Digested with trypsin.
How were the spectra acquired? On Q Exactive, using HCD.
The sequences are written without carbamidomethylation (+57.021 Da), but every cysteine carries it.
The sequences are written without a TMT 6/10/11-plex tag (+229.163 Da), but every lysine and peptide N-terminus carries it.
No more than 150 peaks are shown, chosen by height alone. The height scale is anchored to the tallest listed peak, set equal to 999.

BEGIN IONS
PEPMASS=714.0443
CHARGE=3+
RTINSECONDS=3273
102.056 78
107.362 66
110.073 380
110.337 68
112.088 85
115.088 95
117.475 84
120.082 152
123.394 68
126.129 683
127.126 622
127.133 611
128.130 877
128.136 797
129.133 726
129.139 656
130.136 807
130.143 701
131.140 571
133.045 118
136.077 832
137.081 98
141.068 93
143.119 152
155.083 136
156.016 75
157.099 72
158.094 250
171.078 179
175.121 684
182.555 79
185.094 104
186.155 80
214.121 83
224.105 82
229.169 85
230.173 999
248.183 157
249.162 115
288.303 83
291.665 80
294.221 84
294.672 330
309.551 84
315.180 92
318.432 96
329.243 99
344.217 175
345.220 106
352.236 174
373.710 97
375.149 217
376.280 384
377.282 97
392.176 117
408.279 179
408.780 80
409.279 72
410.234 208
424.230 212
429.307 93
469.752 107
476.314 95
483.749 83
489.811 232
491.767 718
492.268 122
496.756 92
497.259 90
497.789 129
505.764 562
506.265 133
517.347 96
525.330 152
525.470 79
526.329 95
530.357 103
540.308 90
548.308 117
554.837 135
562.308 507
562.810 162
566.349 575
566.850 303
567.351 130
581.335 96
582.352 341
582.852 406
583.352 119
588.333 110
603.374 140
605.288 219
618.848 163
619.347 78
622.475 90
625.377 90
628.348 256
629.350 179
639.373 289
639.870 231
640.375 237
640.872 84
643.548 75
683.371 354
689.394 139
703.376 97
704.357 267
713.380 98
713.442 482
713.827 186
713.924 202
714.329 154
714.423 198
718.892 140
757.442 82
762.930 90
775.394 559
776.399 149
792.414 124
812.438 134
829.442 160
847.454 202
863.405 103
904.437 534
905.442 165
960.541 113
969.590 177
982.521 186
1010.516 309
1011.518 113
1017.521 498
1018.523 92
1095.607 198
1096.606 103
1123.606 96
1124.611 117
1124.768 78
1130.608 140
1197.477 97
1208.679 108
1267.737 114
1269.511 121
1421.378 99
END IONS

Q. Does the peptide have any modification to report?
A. No modifications to list.

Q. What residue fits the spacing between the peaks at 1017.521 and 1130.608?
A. The interval measures 113.087 and matches leucine or isoleucine (L/I), residue mass 113.084.

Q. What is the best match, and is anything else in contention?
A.
#1 RSDTGTYIIEAVNVCGR, 99%

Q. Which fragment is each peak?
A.
  230.173 whole tag
  128.130 reporter ion
  136.077 imm Y
  130.136 reporter ion
  128.136 reporter ion
  129.133 reporter ion
  130.143 reporter ion
  175.121 y1
  126.129 reporter ion
  129.139 reporter ion
  127.126 reporter ion
  127.133 reporter ion
  131.140 reporter ion
  505.764 b7++
  775.394 y7
  904.437 y8
  562.308 b8++
  1017.521 y9
  683.371 b10++
  294.672 b3++
  1010.516 b7
  704.357 y6
  158.094 y1-NH3
  605.288 y5
  375.149 y3-NH3
  424.230 b6++
  847.454 b6
  1095.607 a8
  982.521 a7
  905.442 y8 isotope
  618.848 b9++
  562.810 b8++ isotope
  829.442 b6-H2O
  776.399 y7 isotope
  718.892 b11++
  1130.608 y10
  506.265 b7++ isotope
  133.045 imm C(cam)
  1124.611 b8 isotope
  392.176 y3
  1011.518 b7 isotope
  588.333 b3
  1096.606 a8 isotope
  137.081 imm Y isotope
  373.710 b5++
  1123.606 b8
  496.756 b7-H2O++
  1018.523 y9 isotope
  497.259 b7-H2O++ isotope
  112.088 imm R-NH3
  619.347 b9++ isotope
  102.056 imm E

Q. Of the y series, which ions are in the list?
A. y1, y3, y5, y6, y7, y8, y9 and y10.

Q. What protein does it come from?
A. Titin (Ttn, A2ASS6, Mus musculus), residues 15544 to 15560.

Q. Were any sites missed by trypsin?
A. 1 missed: after R1.

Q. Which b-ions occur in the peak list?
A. b3, b5, b6, b7, b8, b9, b10 and b11.